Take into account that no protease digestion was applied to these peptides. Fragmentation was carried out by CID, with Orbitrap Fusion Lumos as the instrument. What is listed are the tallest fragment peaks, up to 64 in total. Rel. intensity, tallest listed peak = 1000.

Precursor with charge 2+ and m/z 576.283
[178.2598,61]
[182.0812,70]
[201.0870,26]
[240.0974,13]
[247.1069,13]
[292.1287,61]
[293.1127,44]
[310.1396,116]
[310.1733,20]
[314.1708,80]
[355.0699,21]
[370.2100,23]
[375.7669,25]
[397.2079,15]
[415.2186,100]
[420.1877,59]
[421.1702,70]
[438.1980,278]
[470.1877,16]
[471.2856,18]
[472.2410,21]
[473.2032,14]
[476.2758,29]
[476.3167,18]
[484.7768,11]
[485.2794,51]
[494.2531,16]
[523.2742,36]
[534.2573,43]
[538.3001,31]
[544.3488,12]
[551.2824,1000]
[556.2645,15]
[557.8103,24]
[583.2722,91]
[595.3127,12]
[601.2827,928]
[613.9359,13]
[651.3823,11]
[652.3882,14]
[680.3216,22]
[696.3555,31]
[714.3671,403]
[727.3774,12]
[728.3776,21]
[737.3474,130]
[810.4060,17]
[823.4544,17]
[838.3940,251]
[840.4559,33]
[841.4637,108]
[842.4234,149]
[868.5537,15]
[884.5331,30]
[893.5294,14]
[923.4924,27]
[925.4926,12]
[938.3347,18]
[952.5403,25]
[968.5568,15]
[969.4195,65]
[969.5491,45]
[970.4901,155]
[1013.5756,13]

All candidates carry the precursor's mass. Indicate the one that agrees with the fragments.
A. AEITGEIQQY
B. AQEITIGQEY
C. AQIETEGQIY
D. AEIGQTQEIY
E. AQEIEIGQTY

Answer: A

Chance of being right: 99%
Interpreted peaks:
182.0812 → y1
201.0870 → b2
292.1287 → y2-18
293.1127 → y2-17
310.1396 → y2
314.1708 → b3
370.2100 → internal IQQ
397.2079 → b4-18
415.2186 → b4
420.1877 → y3-18
421.1702 → y3-17
438.1980 → y3
472.2410 → b5
534.2573 → y4-17
551.2824 → y4
583.2722 → b6-18
601.2827 → b6
680.3216 → y5
696.3555 → b7-18
714.3671 → b7
737.3474 → y6
838.3940 → y7
842.4234 → b8
970.4901 → b9